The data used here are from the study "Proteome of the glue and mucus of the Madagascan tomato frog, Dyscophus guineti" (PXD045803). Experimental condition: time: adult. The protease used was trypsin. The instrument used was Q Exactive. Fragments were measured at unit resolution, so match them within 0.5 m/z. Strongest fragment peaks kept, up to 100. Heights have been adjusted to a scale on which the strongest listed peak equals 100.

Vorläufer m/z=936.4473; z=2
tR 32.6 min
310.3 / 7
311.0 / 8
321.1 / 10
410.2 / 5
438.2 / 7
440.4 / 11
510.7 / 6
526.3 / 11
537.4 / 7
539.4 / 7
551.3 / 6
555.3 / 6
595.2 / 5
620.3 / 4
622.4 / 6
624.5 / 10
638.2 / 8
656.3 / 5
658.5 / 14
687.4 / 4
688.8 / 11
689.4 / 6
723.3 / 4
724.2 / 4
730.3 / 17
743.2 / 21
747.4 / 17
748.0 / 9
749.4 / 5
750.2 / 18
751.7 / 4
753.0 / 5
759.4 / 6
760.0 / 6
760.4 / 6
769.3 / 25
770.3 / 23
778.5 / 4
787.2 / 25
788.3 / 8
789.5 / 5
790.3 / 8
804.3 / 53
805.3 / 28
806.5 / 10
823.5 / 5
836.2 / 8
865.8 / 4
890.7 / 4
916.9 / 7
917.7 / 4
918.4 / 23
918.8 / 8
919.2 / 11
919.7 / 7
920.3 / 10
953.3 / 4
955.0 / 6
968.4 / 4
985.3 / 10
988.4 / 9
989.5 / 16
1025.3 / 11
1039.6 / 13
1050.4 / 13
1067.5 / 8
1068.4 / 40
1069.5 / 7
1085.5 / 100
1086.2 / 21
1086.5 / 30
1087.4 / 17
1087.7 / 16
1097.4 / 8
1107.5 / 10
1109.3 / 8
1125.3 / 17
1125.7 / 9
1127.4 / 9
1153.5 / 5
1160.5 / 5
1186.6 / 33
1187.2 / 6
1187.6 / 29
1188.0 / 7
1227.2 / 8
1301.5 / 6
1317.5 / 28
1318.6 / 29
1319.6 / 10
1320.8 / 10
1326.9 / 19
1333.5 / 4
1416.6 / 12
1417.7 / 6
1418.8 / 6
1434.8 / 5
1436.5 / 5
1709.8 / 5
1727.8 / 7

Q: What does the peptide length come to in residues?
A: Residues: 16.

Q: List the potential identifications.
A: EYYVMTPALGPPNEYK
Assignment confidence: high, 99%

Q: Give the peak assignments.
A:
y2+	310.3
b3-H2O+	438.2
b4-H2O+	537.4
b4+	555.3
y6-NH3+	730.3
y6+	747.4
a6+	759.4
b6-H2O+	769.3
b6+	787.2
b6+ M+1	788.3
y14++	790.3
y7+	804.3
y7+ M+1	805.3
y9+	988.4
b9-H2O+	1050.4
y10-H2O+	1067.5
b9+	1068.4
b9+ M+1	1069.5
y10+	1085.5
a10+	1097.4
b10-H2O+	1107.5
b10+	1125.3
y11+	1186.6
b12-H2O+	1301.5
y12+	1317.5
y12+ M+1	1318.6
y13+ or b13-NH3+	1416.6